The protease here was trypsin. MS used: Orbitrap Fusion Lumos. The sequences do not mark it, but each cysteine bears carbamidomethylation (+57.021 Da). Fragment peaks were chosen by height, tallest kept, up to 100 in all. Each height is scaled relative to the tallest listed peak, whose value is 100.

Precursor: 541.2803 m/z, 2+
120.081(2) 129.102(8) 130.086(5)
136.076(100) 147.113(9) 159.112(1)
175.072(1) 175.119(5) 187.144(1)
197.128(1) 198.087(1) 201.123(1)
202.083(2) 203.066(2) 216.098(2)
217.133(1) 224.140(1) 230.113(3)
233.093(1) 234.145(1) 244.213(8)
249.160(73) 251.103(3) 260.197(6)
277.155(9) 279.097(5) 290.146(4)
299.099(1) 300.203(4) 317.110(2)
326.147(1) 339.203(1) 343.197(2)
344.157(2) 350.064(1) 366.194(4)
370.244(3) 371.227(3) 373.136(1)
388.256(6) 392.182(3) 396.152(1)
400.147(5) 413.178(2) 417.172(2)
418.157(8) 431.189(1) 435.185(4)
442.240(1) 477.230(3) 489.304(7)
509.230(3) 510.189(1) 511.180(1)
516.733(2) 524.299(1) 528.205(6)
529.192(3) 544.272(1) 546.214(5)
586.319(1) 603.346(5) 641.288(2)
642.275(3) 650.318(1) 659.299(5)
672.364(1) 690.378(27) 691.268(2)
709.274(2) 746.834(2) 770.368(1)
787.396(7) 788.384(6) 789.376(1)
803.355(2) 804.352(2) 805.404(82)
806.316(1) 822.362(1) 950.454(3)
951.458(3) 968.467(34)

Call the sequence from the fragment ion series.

The neutral mass is 1080.546 Da for the 2+ precursor at m/z 541.2803.

y series | from C-terminus | start H2O + H+ (19.018):
y1 147.113: +128.095 = K
y2 260.197: +113.084 = L/I
y3 388.256: +128.059 = Q
y4 489.304: +101.048 = T
y5 603.346: +114.042 = N
y6 690.378: +87.032 = S
y7 805.404: +115.026 = D
y8 968.467: +163.063 = Y
MH+ minus the last y ion: 113.09 = L/I

b series, read from the N-terminus, starting from a proton (1.007):
b2 277.155: +276.148 = possibly L/I + Y (order not shown)
b3 392.182: +115.027 = D
b(n) 822.362: +430.180 = a gap that this step does not resolve
Going from the last b ion to the whole peptide (MH+ minus water): 241.18 = possibly K + L/I (order not shown)

The peptide that matches is LYDSNTQLK, with a calculated mass of 1080.545 Da. Telling L from I takes more than these masses.

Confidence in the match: 99%
Peak assignments: {"y1": 147.113, "y2": 260.197, "y3": 388.256, "y4": 489.304, "y5": 603.346, "y6": 690.378, "y7": 805.404, "y8": 968.467, "b2": 277.155, "b3": 392.182, "b7": 822.362, "y1-H2O": 129.102, "y1-NH3": 130.086, "y3-H2O": 370.244, "y3-NH3": 371.227, "y5-NH3": 586.319, "y6-H2O": 672.364, "y7-H2O": 787.396, "y7-NH3": 788.384, "y8-H2O": 950.454, "b7-H2O": 804.352, "a2": 249.160, "int(DS-CO)": 175.072, "int(NT-H2O)": 198.087, "int(SN)": 202.083, "int(DS)": 203.066, "int(NT)": 216.098, "int(TQ)": 230.113, "int(YD-CO)": 251.103, "int(YD)": 279.097, "int(DSN-H2O)": 299.099, "int(DSN)": 317.110, "int(NTQ-H2O)": 326.147, "int(TQL)": 343.197, "int(NTQ)": 344.157, "int(DSNT)": 418.157, "int(SNTQ)": 431.189, "immonium Y": 136.076, "y8-H2O+i": 951.458}